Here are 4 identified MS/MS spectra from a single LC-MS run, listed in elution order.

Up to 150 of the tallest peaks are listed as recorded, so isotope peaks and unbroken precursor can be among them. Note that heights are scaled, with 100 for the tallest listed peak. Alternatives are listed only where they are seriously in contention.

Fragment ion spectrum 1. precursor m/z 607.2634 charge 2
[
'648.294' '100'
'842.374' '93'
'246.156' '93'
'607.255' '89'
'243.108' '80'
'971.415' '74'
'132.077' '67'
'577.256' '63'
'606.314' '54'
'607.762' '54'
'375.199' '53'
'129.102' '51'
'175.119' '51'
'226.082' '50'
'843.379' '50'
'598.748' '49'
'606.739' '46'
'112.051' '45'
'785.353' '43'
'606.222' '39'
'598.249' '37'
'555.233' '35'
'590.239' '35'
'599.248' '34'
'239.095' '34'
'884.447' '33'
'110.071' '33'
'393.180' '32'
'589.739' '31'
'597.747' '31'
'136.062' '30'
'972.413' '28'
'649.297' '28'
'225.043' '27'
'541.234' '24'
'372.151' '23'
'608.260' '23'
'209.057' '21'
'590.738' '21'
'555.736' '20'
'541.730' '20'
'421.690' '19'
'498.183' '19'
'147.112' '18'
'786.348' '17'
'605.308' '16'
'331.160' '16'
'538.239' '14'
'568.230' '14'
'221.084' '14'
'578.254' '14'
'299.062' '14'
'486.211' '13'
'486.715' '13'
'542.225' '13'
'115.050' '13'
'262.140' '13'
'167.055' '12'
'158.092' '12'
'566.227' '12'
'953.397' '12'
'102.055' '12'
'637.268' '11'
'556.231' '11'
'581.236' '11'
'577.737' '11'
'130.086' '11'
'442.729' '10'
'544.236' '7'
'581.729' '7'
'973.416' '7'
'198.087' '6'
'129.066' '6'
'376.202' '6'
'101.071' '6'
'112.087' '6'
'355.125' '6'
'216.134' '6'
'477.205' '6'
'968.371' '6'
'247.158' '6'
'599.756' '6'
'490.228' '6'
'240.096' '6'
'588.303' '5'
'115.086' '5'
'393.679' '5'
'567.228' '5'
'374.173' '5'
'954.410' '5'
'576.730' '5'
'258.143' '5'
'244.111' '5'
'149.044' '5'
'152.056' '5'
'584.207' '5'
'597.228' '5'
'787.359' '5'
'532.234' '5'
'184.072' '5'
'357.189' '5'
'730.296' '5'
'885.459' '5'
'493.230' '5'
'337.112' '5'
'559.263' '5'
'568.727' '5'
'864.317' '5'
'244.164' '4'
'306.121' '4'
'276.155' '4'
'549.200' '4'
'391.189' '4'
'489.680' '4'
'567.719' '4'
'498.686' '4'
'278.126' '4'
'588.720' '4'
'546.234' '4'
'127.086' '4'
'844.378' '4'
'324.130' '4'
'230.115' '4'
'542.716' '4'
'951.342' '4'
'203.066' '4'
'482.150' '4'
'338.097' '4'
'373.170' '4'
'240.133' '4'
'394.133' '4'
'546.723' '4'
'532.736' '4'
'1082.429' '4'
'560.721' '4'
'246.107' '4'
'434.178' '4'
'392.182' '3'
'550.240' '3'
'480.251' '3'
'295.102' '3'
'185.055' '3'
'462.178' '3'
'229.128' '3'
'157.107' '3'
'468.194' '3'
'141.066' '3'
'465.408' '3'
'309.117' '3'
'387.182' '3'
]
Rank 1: NQEGHASDEAR (prob. 99%)
PTMs: none | Elemental formula: C46H72N18O21 | Precursor mass error: +0.3 ppm | Backbone bonds with an ion: 10 of 10 | Precursor neutral mass: 1212.512 Da
Fragment ions:
175.119,y1
246.156,y2
375.199,y3
490.228,y4
577.256,y5
648.294,y6
785.353,y7
393.180,y7^2+
842.374,y8
421.690,y8^2+
971.415,y9
486.211,y9^2+
550.240,y10^2+
243.108,b2
372.151,b3
566.227,b5
637.268,b6
968.371,b9
157.107,y1-18
158.092,y1-17
229.128,y2-17
357.189,y3-18
953.397,y9-18
477.205,y9-18^2+
541.234,y10-18^2+
226.082,b2-17
355.125,b3-17
549.200,b5-17
951.342,b9-17
538.239,a5
598.748,precursor-17^2+
185.055,internal SD-18
203.066,internal SD
306.121,internal EGH-18
324.130,internal EGH
101.071,imm(Q)
102.055,imm(E)
110.071,imm(H)
112.087,imm(R-17)
244.111,b2 isotope
247.158,y2 isotope
376.202,y3 isotope
393.679,y7^2+ isotope
486.715,y9^2+ isotope
567.228,b5 isotope
578.254,y5 isotope
599.248,precursor-17^2+ isotope
649.297,y6 isotope
843.379,y8 isotope
844.378,y8 2nd isotope
972.413,y9 isotope
973.416,y9 2nd isotope

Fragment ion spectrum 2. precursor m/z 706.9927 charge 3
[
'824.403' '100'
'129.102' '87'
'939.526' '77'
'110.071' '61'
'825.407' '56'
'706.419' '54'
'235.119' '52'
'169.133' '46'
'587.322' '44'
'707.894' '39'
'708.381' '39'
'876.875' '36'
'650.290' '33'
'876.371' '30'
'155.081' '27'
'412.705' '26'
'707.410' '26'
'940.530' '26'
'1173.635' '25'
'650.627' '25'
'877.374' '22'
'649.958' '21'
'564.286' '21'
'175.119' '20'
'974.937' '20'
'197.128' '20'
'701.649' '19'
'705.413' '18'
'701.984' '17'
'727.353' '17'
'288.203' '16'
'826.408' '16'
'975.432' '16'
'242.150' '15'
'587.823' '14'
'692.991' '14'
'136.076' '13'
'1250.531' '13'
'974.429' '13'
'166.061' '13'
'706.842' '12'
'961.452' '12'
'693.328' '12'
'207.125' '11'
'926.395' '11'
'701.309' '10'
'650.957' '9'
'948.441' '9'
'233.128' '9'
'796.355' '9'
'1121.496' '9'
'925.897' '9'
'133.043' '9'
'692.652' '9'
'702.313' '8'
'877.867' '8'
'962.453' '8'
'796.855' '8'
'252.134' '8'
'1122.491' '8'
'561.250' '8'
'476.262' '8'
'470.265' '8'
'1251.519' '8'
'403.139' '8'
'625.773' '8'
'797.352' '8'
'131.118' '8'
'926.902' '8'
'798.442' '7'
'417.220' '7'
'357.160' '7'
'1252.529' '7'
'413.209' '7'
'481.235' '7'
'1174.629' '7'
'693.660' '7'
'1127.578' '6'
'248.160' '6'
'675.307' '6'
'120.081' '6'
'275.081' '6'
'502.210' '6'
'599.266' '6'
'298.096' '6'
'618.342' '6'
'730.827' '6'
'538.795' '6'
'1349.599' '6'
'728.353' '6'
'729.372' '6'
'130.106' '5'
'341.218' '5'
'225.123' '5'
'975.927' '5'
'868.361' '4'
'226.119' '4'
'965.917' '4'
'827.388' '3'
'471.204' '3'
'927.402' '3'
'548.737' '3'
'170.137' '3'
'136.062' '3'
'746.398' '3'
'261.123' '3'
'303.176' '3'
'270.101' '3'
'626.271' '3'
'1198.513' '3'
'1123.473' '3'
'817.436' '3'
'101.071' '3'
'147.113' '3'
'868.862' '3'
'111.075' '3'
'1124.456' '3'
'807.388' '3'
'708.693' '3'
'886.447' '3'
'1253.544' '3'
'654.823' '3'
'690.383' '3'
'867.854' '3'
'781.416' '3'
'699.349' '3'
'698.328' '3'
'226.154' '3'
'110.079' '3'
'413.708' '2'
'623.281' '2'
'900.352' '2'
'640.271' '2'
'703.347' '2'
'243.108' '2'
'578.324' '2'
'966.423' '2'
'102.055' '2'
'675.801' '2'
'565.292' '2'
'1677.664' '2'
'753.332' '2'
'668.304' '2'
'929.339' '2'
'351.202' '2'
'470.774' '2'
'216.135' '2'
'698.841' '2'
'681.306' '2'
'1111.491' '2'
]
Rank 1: [Carbamyl]-KPVC[Carbamidomethyl]NQVEC[Carbamidomethyl]HPYFNQR (prob. 99%)
PTMs: carbamylation on the N-terminus, carbamidomethylation on C4 and carbamidomethylation on C9 | Elemental formula: C90H135N29O27S2 | Precursor mass error: +1.8 ppm | Backbone bonds with an ion: 14 of 15 | Precursor neutral mass: 2117.956 Da
Fragment ions:
175.119,y1
303.176,y2
417.220,y3
564.286,y4
727.353,y5
824.403,y6
412.705,y6^2+
961.452,y7
481.235,y7^2+
1121.496,y8
561.250,y8^2+
1250.531,y9
625.773,y9^2+
1349.599,y10
675.307,y10^2+
796.355,y12^2+
876.371,y13^2+
925.897,y14^2+
974.429,y15^2+
649.958,y15^3+
807.388,y6-17
730.827,y11-17^2+
867.854,y13-17^2+
965.917,y15-17^2+
252.134,b2-17
351.202,b3-17
753.332,b6-17
701.309,precursor-17^3+
357.160,internal PVC[Carbamidomethyl]
403.139,internal C[Carbamidomethyl]NQ
471.204,internal PVC[Carbamidomethyl]N
502.210,internal VC[Carbamidomethyl]NQ
650.290,internal PYFNQ
698.328,internal PVC[Carbamidomethyl]NQV
101.071,imm(Q)
102.055,imm(E)
110.071,imm(H)
120.081,imm(F)
133.043,imm(C(cam))
136.076,imm(Y)
111.075,imm(H) isotope
413.209,y6^2+ isotope
413.708,y6^2+ 2nd isotope
565.292,y4 isotope
626.271,y9^2+ isotope
701.649,precursor-17^3+ isotope
701.984,precursor-17^3+ 2nd isotope
702.313,precursor-17^3+ 3rd isotope
728.353,y5 isotope
796.855,y12^2+ isotope
797.352,y12^2+ 2nd isotope
825.407,y6 isotope
826.408,y6 2nd isotope
868.361,y13-17^2+ isotope
868.862,y13-17^2+ 2nd isotope
876.875,y13^2+ isotope
877.374,y13^2+ 2nd isotope
926.395,y14^2+ isotope
926.902,y14^2+ 2nd isotope
927.402,y14^2+ 3rd isotope
962.453,y7 isotope
966.423,y15-17^2+ isotope
974.937,y15^2+ isotope
975.432,y15^2+ 2nd isotope
975.927,y15^2+ 3rd isotope
1122.491,y8 isotope

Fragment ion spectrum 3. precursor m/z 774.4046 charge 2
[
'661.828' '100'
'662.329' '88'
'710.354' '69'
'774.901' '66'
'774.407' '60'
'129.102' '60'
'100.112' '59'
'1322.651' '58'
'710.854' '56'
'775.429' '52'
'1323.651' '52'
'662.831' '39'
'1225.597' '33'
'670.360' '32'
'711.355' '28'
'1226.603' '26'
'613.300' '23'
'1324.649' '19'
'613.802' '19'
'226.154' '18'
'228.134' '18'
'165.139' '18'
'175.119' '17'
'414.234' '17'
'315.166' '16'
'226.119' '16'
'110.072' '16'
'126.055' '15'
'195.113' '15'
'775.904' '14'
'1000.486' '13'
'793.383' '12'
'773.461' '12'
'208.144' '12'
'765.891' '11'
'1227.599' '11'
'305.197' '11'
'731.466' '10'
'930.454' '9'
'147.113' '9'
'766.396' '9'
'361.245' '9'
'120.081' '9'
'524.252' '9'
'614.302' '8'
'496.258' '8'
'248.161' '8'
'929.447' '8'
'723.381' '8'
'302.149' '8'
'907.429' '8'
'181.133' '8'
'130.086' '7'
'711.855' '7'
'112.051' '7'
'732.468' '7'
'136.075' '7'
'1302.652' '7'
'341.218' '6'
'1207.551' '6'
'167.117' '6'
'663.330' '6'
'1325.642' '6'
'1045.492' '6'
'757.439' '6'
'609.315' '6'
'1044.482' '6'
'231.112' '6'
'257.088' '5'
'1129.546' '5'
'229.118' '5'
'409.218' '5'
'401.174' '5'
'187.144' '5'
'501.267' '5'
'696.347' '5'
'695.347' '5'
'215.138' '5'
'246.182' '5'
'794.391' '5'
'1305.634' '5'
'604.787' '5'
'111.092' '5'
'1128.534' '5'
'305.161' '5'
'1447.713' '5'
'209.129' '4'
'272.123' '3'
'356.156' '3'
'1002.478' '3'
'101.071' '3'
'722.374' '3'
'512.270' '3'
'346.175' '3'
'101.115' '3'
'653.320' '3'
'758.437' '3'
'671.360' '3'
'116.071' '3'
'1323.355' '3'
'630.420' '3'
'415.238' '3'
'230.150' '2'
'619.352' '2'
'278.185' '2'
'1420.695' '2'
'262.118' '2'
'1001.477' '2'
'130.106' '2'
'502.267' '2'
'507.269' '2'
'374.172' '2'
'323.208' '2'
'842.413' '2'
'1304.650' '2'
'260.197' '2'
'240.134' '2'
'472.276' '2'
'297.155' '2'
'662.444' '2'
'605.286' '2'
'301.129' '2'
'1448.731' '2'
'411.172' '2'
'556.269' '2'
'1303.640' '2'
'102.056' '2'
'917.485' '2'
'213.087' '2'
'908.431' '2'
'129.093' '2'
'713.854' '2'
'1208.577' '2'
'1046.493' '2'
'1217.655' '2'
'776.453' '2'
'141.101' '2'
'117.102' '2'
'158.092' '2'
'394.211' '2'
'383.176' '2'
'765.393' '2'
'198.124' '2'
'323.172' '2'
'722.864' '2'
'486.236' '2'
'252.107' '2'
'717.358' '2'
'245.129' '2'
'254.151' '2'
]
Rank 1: KPPPQASFTSNAFR (prob. 99%)
PTMs: none | Elemental formula: C70H106N20O20 | Precursor mass error: +3.5 ppm | Backbone bonds with an ion: 10 of 13 | Precursor neutral mass: 1546.795 Da
Fragment ions:
175.119,y1
507.269,y4
695.347,y6
842.413,y7
929.447,y8
1000.486,y9
1128.534,y10
1225.597,y11
613.300,y11^2+
1322.651,y12
661.828,y12^2+
710.354,y13^2+
226.154,b2
323.208,b3
619.352,b6
158.092,y1-17
305.161,y2-17
1208.577,y11-17
604.787,y11-17^2+
1304.650,y12-18
1305.634,y12-17
653.320,y12-17^2+
208.144,b2-18
209.129,b2-17
305.197,b3-18
512.270,b10-18^2+
765.393,precursor-18^2+
765.891,precursor-17^2+
167.117,internal PP-28
195.113,internal PP
198.124,internal PQ-28
226.119,internal PQ
297.155,internal PQA
323.172,internal PPQ
394.211,internal PPQA
101.071,imm(Q)
120.081,imm(F)
605.286,y11-17^2+ isotope
613.802,y11^2+ isotope
614.302,y11^2+ 2nd isotope
662.329,y12^2+ isotope
662.831,y12^2+ 2nd isotope
663.330,y12^2+ 3rd isotope
710.854,y13^2+ isotope
711.355,y13^2+ 2nd isotope
711.855,y13^2+ 3rd isotope
766.396,precursor-17^2+ isotope
930.454,y8 isotope
1129.546,y10 isotope
1226.603,y11 isotope
1227.599,y11 2nd isotope
1323.651,y12 isotope
1324.649,y12 2nd isotope
1325.642,y12 3rd isotope

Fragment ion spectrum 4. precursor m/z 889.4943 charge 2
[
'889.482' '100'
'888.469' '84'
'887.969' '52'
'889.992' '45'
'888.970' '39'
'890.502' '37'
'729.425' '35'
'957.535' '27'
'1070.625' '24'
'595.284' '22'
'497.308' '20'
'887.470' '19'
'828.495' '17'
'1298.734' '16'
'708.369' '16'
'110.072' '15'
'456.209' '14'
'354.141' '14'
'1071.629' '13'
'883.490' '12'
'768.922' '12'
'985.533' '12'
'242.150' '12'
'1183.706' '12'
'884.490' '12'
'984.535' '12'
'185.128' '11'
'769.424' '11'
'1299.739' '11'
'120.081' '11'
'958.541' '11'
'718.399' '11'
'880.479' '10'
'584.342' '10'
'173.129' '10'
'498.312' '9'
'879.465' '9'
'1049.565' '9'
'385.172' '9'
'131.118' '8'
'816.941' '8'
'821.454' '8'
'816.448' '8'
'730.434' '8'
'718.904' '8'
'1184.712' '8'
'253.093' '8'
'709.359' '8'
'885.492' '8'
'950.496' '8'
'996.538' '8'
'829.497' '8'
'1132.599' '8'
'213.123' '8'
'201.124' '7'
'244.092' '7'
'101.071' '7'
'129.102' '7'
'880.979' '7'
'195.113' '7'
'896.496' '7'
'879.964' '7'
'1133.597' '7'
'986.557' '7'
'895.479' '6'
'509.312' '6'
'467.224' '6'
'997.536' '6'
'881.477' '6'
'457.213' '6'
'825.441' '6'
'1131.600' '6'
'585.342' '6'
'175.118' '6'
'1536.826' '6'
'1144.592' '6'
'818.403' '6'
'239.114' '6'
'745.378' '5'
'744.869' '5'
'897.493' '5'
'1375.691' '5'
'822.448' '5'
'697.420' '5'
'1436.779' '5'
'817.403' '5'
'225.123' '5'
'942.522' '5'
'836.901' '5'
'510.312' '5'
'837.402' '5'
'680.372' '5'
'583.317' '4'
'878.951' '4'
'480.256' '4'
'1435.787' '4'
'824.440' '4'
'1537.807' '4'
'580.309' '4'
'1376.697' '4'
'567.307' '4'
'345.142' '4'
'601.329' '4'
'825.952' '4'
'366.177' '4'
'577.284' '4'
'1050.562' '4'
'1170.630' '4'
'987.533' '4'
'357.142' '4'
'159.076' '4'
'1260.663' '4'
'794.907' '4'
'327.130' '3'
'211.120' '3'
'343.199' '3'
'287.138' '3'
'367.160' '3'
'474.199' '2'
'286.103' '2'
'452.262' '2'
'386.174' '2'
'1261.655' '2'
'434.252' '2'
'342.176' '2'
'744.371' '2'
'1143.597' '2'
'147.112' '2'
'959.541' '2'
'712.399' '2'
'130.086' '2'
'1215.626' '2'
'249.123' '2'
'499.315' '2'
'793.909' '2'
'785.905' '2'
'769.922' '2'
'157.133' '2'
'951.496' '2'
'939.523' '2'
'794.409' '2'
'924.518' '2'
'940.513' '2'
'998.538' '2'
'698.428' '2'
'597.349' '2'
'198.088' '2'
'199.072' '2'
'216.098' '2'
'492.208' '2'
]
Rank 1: LQTHDIIEVPTRLDK (prob. 99%)
PTMs: none | Elemental formula: C78H132N22O25 | Precursor mass error: +0.4 ppm | Backbone bonds with an ion: 9 of 14 | Precursor neutral mass: 1776.974 Da
Fragment ions:
147.112,y1
729.425,y6
828.495,y7
957.535,y8
1070.625,y9
1183.706,y10
1298.734,y11
1435.787,y12
718.399,y12^2+
1536.826,y13
768.922,y13^2+
242.150,b2
343.199,b3
480.256,b4
595.284,b5
708.369,b6
821.454,b7
950.496,b8
1049.565,b9
816.448,b14^2+
129.102,y1-18
130.086,y1-17
712.399,y6-17
939.523,y8-18
940.513,y8-17
824.440,y14-17^2+
225.123,b2-17
452.262,a4
680.372,a6
880.479,precursor-18^2+
354.141,internal THD
366.177,internal HDI
467.224,internal THDI
583.317,internal PTRLD
101.071,imm(Q)
110.072,imm(H)
718.904,y12^2+ isotope
730.434,y6 isotope
769.424,y13^2+ isotope
769.922,y13^2+ 2nd isotope
829.497,y7 isotope
880.979,precursor-18^2+ isotope
881.477,precursor-18^2+ 2nd isotope
951.496,b8 isotope
958.541,y8 isotope
959.541,y8 2nd isotope
1050.562,b9 isotope
1071.629,y9 isotope
1184.712,y10 isotope
1299.739,y11 isotope
1436.779,y12 isotope

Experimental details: The sample derives from Homo sapiens. The sample: run type: fraction series; strain: MHCC97H; material: cells; health: hepatocellular carcinoma; method: Q Exactive, data-dependent LC-MS/MS. Fragmentation by HCD.